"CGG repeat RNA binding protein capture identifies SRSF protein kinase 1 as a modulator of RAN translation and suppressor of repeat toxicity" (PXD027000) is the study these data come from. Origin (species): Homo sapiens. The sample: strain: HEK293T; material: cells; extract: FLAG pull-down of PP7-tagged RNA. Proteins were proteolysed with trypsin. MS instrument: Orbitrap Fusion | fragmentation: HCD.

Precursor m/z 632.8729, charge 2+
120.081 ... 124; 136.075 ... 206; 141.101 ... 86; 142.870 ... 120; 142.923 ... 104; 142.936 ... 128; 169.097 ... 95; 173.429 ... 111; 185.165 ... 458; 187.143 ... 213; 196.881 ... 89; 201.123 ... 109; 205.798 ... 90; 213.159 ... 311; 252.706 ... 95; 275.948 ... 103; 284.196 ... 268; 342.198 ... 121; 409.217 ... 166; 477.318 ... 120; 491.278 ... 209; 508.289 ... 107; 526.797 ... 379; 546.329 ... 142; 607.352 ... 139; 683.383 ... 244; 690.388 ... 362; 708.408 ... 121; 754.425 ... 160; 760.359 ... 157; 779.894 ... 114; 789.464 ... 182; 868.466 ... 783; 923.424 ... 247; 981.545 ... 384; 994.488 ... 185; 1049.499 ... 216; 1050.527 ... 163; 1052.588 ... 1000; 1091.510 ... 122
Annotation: 1052.588 [y9] | 868.466 [y7] | 185.165 [a2] | 981.545 [y8] | 526.797 [y9++] | 213.159 [b2] | 284.196 [b3] | 683.383 [y5] | 491.278 [y8++] | 754.425 [y6] | 546.329 [y4] | 120.081 [imm(F)] | 342.198 [y5++]
Peptide: IVALNAHTFLR(+10.01)
Est. probability: 99%
Chemical formula: C52[13C]6H95N13[15N]4O14; Matched intensity: 54%; Cleavages seen: 6 of 10; Precursor neutral mass: 1263.731 Da; Stretches of unproven order: I1-V2, T8-R11